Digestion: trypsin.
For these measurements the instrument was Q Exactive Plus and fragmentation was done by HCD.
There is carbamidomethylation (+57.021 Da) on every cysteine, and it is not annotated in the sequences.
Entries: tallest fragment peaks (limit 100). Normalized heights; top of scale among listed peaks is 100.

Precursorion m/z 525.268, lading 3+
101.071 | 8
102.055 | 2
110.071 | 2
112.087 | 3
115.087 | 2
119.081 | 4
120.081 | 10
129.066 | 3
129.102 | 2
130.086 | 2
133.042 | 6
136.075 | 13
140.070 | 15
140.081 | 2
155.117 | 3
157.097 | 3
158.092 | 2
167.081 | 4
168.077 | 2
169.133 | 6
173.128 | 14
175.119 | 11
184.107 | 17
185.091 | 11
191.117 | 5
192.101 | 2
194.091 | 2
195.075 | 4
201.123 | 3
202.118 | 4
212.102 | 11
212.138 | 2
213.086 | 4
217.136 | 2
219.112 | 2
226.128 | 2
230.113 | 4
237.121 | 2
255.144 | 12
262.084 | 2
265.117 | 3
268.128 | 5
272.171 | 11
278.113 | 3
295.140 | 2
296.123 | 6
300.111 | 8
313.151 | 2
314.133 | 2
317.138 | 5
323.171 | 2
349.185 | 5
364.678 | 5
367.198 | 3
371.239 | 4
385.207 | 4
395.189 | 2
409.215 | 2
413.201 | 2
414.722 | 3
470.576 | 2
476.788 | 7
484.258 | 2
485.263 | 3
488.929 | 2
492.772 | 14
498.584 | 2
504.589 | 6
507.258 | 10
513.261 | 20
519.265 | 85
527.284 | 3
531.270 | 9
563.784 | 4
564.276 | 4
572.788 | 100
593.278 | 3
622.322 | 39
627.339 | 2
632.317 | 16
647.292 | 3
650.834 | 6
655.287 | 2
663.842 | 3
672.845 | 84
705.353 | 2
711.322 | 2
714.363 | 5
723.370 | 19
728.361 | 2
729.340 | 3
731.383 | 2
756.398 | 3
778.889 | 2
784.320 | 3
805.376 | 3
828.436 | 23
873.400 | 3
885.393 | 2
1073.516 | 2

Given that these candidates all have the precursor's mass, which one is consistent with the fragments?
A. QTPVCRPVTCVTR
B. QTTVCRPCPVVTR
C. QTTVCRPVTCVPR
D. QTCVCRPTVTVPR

Answer: C (QTTVCRPVTCVPR). Matches (b and y ions) = 4 for A, 10 for B, 14 for C and 6 for D.

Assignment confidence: 99%
Explained peaks:
101.071 → a1
112.087 → immonium R-NH3
133.042 → immonium C(cam)
158.092 → y1-NH3
173.128 → TV-CO internal
175.119 → y1
201.123 → TV internal
202.118 → a2
212.102 → b2-H2O
213.086 → b2-NH3
230.113 → b2
255.144 → y2-NH3
262.084 → TC internal
272.171 → y2
313.151 → b3-H2O
314.133 → b3-NH3
317.138 → CR internal
364.678 → b6-H2O^2
371.239 → y3
413.201 → b4-NH3
414.722 → y7^2
484.258 → y8-NH3^2
492.772 → y8^2
513.261 → b9-H2O^2
519.265 → prec-H2O^3
531.270 → y4
563.784 → y9-H2O^2
564.276 → y9-NH3^2
572.788 → y9^2
593.278 → b10-H2O^2
622.322 → y10^2
632.317 → y5
663.842 → y11-H2O^2
672.845 → y11^2
714.363 → y6-NH3
723.370 → y12^2
729.340 → b6-NH3
731.383 → y6
828.436 → y7